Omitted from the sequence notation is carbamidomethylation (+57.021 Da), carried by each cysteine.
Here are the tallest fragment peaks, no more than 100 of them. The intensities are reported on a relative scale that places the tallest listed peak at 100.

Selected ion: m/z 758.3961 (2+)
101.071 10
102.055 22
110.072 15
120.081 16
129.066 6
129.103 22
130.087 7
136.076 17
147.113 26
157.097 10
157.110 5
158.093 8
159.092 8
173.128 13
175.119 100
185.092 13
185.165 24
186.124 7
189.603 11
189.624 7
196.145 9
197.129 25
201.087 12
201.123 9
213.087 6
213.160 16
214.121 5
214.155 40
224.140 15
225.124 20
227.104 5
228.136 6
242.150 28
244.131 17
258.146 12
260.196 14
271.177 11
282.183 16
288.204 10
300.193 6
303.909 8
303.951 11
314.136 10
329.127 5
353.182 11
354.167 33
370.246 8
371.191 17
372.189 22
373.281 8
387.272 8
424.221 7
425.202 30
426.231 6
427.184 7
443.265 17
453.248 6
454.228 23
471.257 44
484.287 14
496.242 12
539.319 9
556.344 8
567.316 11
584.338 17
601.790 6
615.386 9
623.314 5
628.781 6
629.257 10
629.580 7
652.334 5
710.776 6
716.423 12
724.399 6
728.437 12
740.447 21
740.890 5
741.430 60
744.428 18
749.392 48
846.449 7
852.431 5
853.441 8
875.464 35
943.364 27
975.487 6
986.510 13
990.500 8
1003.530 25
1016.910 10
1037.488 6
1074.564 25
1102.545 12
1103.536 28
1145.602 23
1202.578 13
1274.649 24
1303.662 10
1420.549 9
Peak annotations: 147.113: y1 +K, 260.196: y2 +L, 373.281: y3 +L, 615.386: y5 +NQ, 744.428: y6 +E, 875.464: y7 +M, 1003.530: y8 +Q, 1074.564: y9 +A, 1145.602: y10 +A, 1274.649: y11 +E, 242.150: b2 +QL, 371.191: b3 +E, 129.103: y1-H2O, 130.087: y1-NH3, 986.510: y8-NH3, 224.140: b2-H2O, 225.124: b2-NH3, 353.182: b3-H2O, 354.167: b3-NH3, 424.221: b4-H2O, 425.202: b4-NH3, 496.242: b5-NH3, 623.314: b6-H2O, 101.071: a1, 214.155: a2, 749.392: precursor-H2O++, 102.055: imm(E)
Matches:
1. QLEAAQMENQLLK: 0.99
Modifications: none | Theoretical neutral mass: 1514.7763 Da | Precursor error: +0.9 ppm | Bond coverage: 10 of 12 | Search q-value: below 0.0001 | Protein: Myocardial zonula adherens protein (Myzap, Q3UIJ9) | Position in protein: 212-224 | Taxon: Mus musculus | Neutral mass: 1514.778 Da

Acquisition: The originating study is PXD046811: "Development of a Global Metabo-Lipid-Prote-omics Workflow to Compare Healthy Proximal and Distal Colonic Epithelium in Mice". The sample was sourced from Mus musculus. Conditions of this sample: genotype: wild type; health: healthy. Protease for the digest: trypsin. Mass spectrometer: Q Exactive HF-X. Fragmentation method: HCD.